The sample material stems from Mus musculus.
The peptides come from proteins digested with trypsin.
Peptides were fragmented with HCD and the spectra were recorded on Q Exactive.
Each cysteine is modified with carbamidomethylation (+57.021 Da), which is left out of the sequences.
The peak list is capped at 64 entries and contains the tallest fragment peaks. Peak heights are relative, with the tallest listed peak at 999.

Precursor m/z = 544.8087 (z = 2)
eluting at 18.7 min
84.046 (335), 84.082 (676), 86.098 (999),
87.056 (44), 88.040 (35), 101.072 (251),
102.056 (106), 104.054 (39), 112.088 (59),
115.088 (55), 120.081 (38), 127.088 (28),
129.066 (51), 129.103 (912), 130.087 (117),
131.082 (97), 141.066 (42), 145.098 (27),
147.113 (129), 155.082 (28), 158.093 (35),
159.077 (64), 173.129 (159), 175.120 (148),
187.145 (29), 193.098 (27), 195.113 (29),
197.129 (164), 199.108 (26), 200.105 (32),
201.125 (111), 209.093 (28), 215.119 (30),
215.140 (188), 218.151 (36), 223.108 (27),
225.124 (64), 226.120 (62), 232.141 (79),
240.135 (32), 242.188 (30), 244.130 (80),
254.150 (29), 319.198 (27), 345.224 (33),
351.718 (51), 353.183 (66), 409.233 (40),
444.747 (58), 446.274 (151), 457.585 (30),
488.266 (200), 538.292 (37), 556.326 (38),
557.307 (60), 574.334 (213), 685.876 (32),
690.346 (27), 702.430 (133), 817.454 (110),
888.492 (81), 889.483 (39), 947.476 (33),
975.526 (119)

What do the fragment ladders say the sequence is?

Precursor (2+) at m/z 544.8087: neutral mass 1087.603 Da.

Start at 19.018 (water plus a proton) and follow the y series from the C-terminus:
y1 175.120: +156.102 = R
y2 232.141: +57.021 = G
y3 345.224: +113.083 = L/I
y4 446.274: +101.050 = T
y5 574.334: +128.060 = Q
y6 702.430: +128.096 = K
y7 817.454: +115.024 = D
y8 888.492: +71.038 = A
y9 975.526: +87.034 = S
Last y ion to whole peptide (MH+): 113.08 = L/I

Result: ISADKQTLGR, 1087.599 Da (calculated). The masses do not tell L from I, so that choice is not read from the ladders.

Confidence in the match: 0.99
Labelled peaks: 86.098 L/I immonium; 84.082 K-NH3 immonium; 84.046 Q-NH3 immonium; 101.072 Q immonium; 574.334 y(5); 488.266 y(9)^2; 173.129 a(2); 446.274 y(4); 175.120 y(1); 702.430 y(6); 975.526 y(9); 201.125 b(2); 817.454 y(7); 888.492 y(8); 232.141 y(2); 557.307 y(5)-NH3; 112.088 R-NH3 immonium; 444.747 y(8)^2; 351.718 y(6)^2; 409.233 y(7)^2; 556.326 y(5)-H2O; 158.093 y(1)-NH3; 88.040 D immonium; 345.224 y(3); 254.150 b(3)-H2O